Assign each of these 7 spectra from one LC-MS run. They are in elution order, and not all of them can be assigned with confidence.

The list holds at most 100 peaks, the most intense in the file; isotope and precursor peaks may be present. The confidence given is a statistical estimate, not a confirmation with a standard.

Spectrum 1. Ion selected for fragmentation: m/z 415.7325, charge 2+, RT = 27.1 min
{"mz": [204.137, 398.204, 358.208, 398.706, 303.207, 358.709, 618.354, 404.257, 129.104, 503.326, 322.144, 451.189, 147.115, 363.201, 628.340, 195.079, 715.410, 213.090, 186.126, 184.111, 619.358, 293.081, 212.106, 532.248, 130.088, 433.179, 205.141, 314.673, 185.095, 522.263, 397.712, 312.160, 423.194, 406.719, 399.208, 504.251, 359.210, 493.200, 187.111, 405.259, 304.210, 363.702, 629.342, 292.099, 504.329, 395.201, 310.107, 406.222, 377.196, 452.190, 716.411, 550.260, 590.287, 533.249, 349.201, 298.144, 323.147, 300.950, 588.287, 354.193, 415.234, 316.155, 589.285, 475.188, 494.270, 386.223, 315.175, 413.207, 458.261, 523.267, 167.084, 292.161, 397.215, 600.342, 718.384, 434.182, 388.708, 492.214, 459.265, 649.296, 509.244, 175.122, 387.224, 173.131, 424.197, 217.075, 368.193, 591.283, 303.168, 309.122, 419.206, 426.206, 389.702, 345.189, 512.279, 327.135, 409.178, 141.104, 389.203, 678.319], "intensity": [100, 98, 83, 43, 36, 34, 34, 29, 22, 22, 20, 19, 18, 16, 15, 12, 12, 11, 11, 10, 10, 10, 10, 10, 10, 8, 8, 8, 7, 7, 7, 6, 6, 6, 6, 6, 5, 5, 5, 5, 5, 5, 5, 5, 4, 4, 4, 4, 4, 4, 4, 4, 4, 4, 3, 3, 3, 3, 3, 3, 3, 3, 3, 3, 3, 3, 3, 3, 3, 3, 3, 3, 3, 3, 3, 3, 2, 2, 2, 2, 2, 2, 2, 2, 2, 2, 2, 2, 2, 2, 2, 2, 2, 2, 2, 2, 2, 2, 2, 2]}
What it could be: not identified
Precursor neutral mass: 829.450 Da

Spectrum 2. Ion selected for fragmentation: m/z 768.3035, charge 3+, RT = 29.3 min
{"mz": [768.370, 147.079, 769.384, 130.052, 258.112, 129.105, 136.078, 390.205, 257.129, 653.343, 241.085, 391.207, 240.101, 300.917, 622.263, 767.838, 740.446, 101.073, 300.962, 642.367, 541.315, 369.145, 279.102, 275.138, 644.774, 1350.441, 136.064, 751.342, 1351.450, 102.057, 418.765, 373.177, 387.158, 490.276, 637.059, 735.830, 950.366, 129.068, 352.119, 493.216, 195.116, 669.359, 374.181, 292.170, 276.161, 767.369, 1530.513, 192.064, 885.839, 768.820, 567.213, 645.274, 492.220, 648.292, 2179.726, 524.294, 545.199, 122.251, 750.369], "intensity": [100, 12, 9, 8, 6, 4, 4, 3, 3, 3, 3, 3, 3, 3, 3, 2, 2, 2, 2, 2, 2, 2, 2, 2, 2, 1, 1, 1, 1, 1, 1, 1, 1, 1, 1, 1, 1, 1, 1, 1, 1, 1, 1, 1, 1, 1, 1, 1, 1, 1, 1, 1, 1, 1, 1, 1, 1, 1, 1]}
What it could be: none found
Precursor neutral mass: 2301.889 Da

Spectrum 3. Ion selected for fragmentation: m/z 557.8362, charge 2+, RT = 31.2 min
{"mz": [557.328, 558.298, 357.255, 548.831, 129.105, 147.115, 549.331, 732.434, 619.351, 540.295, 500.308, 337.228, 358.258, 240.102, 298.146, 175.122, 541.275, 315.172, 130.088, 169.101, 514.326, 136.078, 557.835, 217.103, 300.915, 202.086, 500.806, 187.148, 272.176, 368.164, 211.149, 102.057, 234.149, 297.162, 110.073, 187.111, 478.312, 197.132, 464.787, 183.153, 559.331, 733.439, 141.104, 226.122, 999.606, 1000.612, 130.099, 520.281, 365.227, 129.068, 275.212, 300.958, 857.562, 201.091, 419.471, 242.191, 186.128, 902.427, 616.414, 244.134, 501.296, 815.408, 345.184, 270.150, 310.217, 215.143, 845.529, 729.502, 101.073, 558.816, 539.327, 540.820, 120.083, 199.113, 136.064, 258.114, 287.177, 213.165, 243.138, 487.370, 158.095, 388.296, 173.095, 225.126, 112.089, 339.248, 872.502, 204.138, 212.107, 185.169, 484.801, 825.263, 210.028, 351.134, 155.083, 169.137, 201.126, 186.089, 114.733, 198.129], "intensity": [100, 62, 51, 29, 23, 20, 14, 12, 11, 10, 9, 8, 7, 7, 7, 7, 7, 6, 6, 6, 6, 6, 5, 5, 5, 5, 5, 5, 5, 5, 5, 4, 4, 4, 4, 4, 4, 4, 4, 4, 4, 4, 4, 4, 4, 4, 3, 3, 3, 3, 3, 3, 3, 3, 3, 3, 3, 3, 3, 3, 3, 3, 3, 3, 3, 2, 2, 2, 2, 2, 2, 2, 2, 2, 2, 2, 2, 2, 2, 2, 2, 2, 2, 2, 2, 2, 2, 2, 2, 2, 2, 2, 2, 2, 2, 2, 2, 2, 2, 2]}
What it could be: unassigned
Precursor neutral mass: 1113.658 Da

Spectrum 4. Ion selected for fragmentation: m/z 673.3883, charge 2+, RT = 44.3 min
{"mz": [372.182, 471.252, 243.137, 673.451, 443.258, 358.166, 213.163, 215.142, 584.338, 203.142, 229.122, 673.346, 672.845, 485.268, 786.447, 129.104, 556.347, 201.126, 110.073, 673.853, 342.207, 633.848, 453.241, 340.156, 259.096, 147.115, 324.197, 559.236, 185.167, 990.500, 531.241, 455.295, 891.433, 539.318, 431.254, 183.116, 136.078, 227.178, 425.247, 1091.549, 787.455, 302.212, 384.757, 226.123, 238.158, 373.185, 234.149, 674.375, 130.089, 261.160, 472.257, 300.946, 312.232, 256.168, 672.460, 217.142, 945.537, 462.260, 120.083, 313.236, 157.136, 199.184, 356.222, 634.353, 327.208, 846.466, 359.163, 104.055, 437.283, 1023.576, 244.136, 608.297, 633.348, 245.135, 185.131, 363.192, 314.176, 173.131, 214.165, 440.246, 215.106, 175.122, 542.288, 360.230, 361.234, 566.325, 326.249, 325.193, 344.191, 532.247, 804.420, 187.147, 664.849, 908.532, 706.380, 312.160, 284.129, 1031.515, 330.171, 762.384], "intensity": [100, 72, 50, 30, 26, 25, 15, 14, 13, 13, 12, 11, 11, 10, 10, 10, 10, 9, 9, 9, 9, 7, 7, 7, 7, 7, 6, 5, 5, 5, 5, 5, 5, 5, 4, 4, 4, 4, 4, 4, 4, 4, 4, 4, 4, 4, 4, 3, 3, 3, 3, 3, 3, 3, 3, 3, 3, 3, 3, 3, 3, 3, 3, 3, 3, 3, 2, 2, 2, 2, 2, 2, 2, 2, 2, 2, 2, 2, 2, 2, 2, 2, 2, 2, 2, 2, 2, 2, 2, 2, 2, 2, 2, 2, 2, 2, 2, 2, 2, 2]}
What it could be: unidentified
Precursor neutral mass: 1344.762 Da

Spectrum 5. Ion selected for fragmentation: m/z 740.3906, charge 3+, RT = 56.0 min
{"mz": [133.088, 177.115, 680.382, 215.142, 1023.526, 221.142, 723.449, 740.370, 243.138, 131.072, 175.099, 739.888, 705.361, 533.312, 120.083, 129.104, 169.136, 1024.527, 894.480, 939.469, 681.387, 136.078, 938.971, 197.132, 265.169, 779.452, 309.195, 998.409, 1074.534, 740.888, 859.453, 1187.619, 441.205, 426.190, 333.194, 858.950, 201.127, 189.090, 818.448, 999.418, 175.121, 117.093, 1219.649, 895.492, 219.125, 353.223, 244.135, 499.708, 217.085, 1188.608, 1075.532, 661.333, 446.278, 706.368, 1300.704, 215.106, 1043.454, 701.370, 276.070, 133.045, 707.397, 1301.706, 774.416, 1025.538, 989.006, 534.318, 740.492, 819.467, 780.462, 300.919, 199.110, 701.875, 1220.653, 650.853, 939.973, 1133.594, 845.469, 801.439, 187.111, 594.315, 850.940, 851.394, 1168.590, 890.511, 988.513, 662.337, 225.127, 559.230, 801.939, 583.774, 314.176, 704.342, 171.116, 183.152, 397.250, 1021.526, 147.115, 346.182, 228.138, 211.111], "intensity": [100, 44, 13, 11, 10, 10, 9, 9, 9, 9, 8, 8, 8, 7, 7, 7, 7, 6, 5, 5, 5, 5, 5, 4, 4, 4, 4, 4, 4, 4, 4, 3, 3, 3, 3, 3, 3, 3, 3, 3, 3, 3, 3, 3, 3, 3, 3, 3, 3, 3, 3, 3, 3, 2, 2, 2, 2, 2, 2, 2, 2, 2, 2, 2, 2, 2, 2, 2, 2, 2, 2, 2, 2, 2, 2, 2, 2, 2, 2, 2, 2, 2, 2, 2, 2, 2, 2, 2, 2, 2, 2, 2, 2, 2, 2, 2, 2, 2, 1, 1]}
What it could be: none found
Precursor neutral mass: 2218.150 Da

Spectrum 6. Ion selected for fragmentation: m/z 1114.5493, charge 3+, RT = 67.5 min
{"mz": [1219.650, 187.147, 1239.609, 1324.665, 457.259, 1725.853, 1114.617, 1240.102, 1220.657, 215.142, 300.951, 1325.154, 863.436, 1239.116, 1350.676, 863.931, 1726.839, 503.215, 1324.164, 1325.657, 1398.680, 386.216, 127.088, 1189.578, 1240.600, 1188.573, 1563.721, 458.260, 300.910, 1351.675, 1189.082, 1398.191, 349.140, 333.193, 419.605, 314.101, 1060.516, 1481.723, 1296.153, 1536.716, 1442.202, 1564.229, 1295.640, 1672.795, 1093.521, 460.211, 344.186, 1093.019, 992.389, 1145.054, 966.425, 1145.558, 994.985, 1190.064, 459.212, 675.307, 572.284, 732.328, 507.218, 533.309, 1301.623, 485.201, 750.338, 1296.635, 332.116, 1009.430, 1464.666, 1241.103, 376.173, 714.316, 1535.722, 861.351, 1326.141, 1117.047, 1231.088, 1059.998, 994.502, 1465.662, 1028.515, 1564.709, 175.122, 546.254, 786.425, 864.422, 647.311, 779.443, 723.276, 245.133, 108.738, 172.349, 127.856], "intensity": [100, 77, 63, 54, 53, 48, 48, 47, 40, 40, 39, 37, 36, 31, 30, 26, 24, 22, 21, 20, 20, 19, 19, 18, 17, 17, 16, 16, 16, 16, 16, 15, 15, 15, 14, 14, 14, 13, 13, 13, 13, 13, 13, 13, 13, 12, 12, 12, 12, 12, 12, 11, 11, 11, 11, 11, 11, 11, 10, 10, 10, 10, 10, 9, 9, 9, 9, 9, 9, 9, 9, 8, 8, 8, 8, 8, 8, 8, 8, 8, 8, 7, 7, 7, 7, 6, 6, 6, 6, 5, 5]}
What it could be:
1. TLDDSFGITSGLM(+15.99)TTIHAYTGDQNTLDAPNR	90%
Backbone bonds with an ion: 12 of 30 | From protein: Glyceraldehyde-3-phosphate dehydrogenase (gapA, A0A2X0R7R7) | Precursor neutral mass: 3340.626 Da
Ions assigned:
187.15 a2
457.26 y4
215.14 b2
386.22 y3
458.26 y4 M+1
1536.72 y14 M+1
1672.80 y15
572.28 y5
1301.62 y12
1464.67 y13
1535.72 y14
994.50 y18++
1465.66 y13 M+1
1028.52 y9
175.12 y1
786.43 y7

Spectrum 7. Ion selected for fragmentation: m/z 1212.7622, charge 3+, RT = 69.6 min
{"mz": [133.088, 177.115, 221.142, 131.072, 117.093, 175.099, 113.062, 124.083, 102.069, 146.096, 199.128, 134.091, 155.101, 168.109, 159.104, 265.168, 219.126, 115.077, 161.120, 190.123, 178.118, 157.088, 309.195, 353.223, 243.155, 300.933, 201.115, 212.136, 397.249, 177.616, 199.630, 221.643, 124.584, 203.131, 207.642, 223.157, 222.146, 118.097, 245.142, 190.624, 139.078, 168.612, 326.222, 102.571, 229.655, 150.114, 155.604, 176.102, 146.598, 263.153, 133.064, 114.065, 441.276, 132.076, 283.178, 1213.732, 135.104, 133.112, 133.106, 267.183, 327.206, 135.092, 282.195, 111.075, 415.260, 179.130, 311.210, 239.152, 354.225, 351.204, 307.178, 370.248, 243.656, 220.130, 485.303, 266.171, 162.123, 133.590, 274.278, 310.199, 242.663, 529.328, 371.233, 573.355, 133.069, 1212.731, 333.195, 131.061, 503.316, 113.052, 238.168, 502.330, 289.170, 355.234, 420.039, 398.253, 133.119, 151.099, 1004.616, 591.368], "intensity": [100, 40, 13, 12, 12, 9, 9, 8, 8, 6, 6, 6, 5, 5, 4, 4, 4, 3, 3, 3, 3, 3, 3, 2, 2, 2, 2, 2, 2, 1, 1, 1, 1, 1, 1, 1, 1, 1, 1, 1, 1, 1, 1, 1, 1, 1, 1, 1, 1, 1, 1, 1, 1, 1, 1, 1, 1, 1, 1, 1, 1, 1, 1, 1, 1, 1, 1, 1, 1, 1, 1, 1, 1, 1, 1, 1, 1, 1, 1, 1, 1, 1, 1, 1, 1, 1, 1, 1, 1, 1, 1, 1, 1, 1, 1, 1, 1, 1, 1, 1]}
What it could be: no reliable match
Precursor neutral mass: 3635.265 Da

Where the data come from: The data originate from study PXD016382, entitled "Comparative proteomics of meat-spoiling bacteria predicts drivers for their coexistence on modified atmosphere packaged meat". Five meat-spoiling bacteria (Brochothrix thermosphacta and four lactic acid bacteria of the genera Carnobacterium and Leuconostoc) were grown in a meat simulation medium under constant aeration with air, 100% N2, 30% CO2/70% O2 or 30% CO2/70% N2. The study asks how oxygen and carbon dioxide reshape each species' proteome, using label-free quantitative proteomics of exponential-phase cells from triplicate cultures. Sample details: material: bacterial cells; medium: meat simulation medium; time: exponential growth phase. Digestion: trypsin. MS instrument: Q Exactive HF-X | fragmentation: HCD.